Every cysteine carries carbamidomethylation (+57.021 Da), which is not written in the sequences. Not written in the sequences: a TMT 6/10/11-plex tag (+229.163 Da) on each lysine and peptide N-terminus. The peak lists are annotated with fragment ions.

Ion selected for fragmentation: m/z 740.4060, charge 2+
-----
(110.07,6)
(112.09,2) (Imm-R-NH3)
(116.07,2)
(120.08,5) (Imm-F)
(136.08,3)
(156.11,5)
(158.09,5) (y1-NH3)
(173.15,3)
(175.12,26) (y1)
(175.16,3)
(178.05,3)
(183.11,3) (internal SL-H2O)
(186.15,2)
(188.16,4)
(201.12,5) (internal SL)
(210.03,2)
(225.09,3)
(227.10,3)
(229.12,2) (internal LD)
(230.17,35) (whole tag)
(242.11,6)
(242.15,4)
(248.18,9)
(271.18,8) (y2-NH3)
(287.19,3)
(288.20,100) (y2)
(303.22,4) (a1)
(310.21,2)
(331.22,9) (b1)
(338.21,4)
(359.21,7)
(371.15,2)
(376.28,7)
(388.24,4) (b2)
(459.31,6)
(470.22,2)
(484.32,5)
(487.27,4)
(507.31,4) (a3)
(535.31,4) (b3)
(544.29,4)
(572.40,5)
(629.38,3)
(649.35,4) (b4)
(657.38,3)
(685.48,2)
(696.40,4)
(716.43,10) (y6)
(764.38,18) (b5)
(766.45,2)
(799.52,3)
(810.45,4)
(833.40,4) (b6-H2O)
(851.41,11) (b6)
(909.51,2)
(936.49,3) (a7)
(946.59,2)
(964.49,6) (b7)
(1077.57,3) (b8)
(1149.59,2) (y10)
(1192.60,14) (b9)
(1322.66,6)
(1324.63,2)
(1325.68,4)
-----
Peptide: TGFNDSLLDIR
Assignment confidence: confident, 99%
Alternative assignments: none close
Mass error: +2.9 ppm
Explained intensity: 66%
Bonds covered: 10 of 10
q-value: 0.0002
Order taken from the database: none

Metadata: Peptides were generated by digestion with trypsin.